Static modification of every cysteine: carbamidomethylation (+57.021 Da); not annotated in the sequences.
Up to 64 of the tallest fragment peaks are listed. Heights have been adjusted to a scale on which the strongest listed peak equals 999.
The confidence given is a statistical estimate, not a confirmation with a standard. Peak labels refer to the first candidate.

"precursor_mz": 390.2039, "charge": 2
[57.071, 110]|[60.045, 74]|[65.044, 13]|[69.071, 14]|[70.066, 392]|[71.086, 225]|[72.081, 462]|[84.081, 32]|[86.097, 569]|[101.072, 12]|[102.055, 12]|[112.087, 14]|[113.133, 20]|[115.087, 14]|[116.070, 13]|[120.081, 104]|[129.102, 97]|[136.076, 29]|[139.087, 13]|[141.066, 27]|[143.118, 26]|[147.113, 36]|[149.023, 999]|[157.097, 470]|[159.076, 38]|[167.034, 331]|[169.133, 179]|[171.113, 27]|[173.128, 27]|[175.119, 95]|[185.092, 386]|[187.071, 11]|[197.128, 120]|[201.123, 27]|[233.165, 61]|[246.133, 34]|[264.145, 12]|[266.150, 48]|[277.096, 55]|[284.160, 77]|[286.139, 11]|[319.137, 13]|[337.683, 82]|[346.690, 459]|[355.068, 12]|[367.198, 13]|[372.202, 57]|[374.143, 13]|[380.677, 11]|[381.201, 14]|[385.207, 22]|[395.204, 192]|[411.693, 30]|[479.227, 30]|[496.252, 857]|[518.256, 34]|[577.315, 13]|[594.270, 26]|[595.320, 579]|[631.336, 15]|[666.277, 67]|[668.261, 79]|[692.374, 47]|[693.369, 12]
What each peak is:
y1 175.119
y3 395.204
y4 496.252
y5 595.320
y6 692.374
y6(2+) 346.690
b2 185.092
b3 284.160
b4 385.207
y4-NH3 479.227
y5-H2O 577.315
y6-H2O(2+) 337.683
b3-H2O 266.150
b4-H2O 367.198
a1 60.045
a2 157.097
precursor-H2O(2+) 381.201
int. TG-H2O 141.066
int. TG 159.076
int. PV-CO 169.133
int. VT-CO 173.128
int. PV 197.128
int. VT 201.123
imm P 70.066
imm V 72.081
imm R-NH3 112.087
imm Y 136.076
Sequence: SPVTGYR, 0.98
Mods: none | Elemental formula: C34H54N10O11 | Calculated mass: 778.3974 Da | Precursor mass error: -5.3 ppm | Share of listed intensity explained: 60% | Bonds covered: 5 of 6 | Protein: Fibronectin (FN1, P02751) | Protein's organism: Homo sapiens | Precursor neutral mass: 778.393 Da | Cleavage: one end was not made by the enzyme

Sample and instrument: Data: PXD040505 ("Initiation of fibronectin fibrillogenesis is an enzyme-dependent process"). Organism(s): Homo sapiens. The study asks whether fibronectin fibril formation starts with an enzyme-dependent step before force transmission, namely fibronectin oxidation by lysyl oxidase family members. Mass spectrometry was used to detect oxidation of lysine residues on fibronectin. Enzyme used for proteolysis: trypsin. The fragmentation method was HCD.